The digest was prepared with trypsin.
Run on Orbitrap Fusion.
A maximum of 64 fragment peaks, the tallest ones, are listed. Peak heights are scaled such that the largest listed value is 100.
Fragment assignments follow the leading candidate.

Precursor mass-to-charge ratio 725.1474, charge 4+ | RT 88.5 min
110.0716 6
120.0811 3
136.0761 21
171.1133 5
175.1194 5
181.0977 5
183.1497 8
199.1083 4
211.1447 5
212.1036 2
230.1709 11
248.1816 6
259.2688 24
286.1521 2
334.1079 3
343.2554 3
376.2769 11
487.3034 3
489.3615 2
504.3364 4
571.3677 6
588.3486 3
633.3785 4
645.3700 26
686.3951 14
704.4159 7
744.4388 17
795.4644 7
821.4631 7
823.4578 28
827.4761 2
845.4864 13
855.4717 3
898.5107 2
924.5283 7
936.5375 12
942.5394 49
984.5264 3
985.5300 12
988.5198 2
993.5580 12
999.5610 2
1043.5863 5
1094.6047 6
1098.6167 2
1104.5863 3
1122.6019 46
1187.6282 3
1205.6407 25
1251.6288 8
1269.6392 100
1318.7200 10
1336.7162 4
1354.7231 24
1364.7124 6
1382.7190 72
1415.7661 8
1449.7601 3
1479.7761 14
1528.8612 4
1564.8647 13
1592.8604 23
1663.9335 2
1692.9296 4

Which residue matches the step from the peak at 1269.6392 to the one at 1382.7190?
A difference of 113.0798 is observed; it matches leucine or isoleucine (L/I), residue mass 113.0841.

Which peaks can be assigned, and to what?
mz,ion
175.1194,y1+ +R
487.3034,y4+ +AIQ
588.3486,y5+ +T
645.3700,y6+ +G
744.4388,y7+ +V
845.4864,y8+ +T
942.5394,y9+ +P
1043.5863,y10+ +T
343.2554,b1+ +[+229.1629]-L
571.3677,b3+ +LN[+0.9840]
686.3951,b4+ +D
823.4578,b5+ +H
936.5375,b6+ +L
993.5580,b7+ +G
1122.6019,b8+ +E
1269.6392,b9+ +M[+15.9949]
1382.7190,b10+ +L
1479.7761,b11+ +P
1592.8604,b12+ +I
286.1521,y2-NH3+
827.4761,y8-H2O+
924.5283,y9-H2O+
1104.5863,b8-H2O+
1205.6407,b9-CH4SO+
1251.6288,b9-H2O+
1318.7200,b10-CH4SO+
1364.7124,b10-H2O+
1528.8612,b12-CH4SO+
795.4644,a5+
1094.6047,a8+
1354.7231,a10+
1564.8647,a12+
171.1133,internal LG
181.0977,internal TP-H2O
183.1497,internal LP-CO
199.1083,internal TP
211.1447,internal LP
334.1079,internal GEM[+15.9949]
110.0716,imm. H
136.0761,imm. Y
230.1709,intact tag

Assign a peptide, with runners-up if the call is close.
[+229.1629]-LLN[+0.9840]DHLGEM[+15.9949]LPIVYTPTVGTAIQR
Estimated confidence: confident
Could also be: none found